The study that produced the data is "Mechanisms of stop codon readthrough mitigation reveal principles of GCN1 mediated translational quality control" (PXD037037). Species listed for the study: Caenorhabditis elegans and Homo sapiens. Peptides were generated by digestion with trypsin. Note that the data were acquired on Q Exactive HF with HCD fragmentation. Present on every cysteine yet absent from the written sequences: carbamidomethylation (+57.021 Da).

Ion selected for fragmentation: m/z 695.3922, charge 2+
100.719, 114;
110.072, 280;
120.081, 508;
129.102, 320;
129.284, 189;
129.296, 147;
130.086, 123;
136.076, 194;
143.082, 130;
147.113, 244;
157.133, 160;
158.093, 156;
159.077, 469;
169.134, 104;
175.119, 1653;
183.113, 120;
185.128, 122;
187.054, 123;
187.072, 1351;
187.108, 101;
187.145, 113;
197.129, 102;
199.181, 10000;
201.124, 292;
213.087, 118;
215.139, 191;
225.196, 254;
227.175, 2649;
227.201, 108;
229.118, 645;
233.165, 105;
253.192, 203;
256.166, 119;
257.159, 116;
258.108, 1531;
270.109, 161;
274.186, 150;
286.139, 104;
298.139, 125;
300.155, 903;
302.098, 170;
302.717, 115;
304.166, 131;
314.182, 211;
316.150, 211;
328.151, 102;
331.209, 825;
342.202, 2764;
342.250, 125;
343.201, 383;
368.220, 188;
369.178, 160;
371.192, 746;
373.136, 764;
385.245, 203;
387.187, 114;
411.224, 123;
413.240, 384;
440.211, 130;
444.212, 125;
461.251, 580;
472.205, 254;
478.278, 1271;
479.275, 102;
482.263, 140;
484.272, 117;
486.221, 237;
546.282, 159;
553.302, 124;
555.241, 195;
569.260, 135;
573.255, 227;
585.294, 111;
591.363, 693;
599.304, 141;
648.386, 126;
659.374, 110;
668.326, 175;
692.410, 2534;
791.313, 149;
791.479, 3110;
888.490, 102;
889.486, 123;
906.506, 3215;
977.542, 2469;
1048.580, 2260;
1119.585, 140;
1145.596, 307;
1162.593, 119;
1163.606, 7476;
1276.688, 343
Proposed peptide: LIDAADVTIFGVR (confidence 0.99)
Modifications: none
Matched intensity: 88%
Bond coverage: 12 of 12
Protein match: Sensory neuron membrane protein 2 (scav-3, Q9XTT3)
Residues: 157-169
Taxon: Caenorhabditis elegans
Order not shown by the fragments: none
Labelled peaks: 120.081 (imm. F), 143.082 (int. AA), 158.093 (y1-NH3), 159.077 (int. DA-CO), 175.119 (y1), 183.113 (int. VT-H2O), 187.072 (int. DA), 187.145 (int. TI-CO), 197.129 (int. TI-H2O), 199.181 (a2), 201.124 (int. VT), 215.139 (int. TI), 227.175 (b2), 229.118 (int. ID), 257.159 (y2-NH3), 258.108 (int. DAA), 274.186 (y2), 286.139 (int. ADV), 298.139 (int. DVT-H2O), 300.155 (int. IDA), 304.166 (int. FGV), 314.182 (y3-NH3), 316.150 (int. DVT), 331.209 (y3), 342.202 (b3), 371.192 (int. IDAA), 373.136 (int. DAAD), 385.245 (a4), 387.187 (int. ADVT), 413.240 (b4), 461.251 (y4-NH3), 478.278 (y4), 484.272 (b5), 591.363 (y5), 599.304 (b6), 692.410 (y6), 791.479 (y7), 888.490 (y8-H2O), 889.486 (y8-NH3), 906.506 (y8), 977.542 (y9), 1048.580 (y10), 1145.596 (y11-H2O), 1163.606 (y11), 1276.688 (y12)